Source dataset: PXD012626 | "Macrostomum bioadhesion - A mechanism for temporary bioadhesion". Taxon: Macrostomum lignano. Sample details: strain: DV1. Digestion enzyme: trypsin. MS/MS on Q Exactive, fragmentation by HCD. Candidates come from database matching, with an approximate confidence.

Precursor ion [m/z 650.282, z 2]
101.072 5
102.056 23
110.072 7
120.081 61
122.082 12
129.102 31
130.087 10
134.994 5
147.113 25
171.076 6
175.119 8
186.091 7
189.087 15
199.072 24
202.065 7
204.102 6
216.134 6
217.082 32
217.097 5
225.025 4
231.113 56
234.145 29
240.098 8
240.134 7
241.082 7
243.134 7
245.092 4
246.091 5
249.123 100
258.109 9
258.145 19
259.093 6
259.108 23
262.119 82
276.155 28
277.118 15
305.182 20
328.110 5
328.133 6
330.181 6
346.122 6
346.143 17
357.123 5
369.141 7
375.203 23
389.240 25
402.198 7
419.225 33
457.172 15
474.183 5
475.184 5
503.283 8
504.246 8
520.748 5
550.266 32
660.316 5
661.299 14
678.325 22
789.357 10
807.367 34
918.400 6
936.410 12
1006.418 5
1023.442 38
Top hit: EFSEEQMNASK
Match confidence: 0.99
Alternatives: none in contention
Mods: none | Theoretical neutral mass: 1298.5449 Da | Share of listed intensity explained: 65% | Observed mass: 1298.549 Da
Matched peaks: 101.072 [imm. Q], 102.056 [a1], 120.081 [imm. F], 129.102 [y1-H2O], 130.087 [y1-NH3], 147.113 [y1], 189.087 [internal SE-CO], 199.072 [internal SE-H2O], 216.134 [y2-H2O], 217.082 [internal SE], 234.145 [y2], 240.098 [internal EQ-H2O], 241.082 [internal EE-H2O], 246.091 [internal MN], 249.123 [a2], 258.109 [internal EQ], 259.093 [internal EE], 259.108 [b2-H2O], 277.118 [b2], 305.182 [y3], 346.122 [internal SEE], 346.143 [b3-H2O], 402.198 [y4-NH3], 419.225 [y4], 474.183 [internal SEEQ], 475.184 [b4-H2O], 550.266 [y5], 660.316 [y6-H2O], 661.299 [y6-NH3], 678.325 [y6], 789.357 [y7-H2O], 807.367 [y7], 918.400 [y8-H2O], 936.410 [y8], 1006.418 [y9-NH3], 1023.442 [y9]